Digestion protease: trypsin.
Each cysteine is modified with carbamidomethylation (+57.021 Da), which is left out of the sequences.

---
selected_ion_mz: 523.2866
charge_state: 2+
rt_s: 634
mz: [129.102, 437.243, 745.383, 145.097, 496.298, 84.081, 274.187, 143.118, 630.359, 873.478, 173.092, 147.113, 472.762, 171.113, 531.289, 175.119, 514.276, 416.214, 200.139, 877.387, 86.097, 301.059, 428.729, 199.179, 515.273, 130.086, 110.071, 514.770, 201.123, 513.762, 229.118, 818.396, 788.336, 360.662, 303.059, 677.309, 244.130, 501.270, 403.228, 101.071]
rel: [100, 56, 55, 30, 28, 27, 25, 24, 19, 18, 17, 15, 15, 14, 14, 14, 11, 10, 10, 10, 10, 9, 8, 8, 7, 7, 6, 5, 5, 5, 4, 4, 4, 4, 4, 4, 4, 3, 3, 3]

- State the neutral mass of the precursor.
  It is 1044.559 Da, since (m/z − 1.00728) × 2 gives that value.

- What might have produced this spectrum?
  TAKDVQEVR
Estimated probability: 99%
Competing matches: none found

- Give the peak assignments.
  175.119 y1 | 274.187 y2 | 403.228 y3 | 531.289 y4 | 630.359 y5 | 745.383 y6 | 873.478 y7 | 437.243 y7^2+ | 472.762 y8^2+ | 173.092 b2 | 416.214 b4 | 428.729 y7-NH3^2+ | 145.097 a2 | 514.276 p-H2O^2+ | 514.770 p-NH3^2+ | 200.139 internal-AK | 201.123 internal-EV-CO | 229.118 internal-EV | 244.130 internal-KD | 84.081 K-NH3 immonium | 101.071 Q immonium | 515.273 p-NH3^2+ isotope

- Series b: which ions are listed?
  b2 and b4.

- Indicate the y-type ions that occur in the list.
  y1, y2, y3, y4, y5, y6, y7 and y8.

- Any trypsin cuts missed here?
  The count is 1, after K3.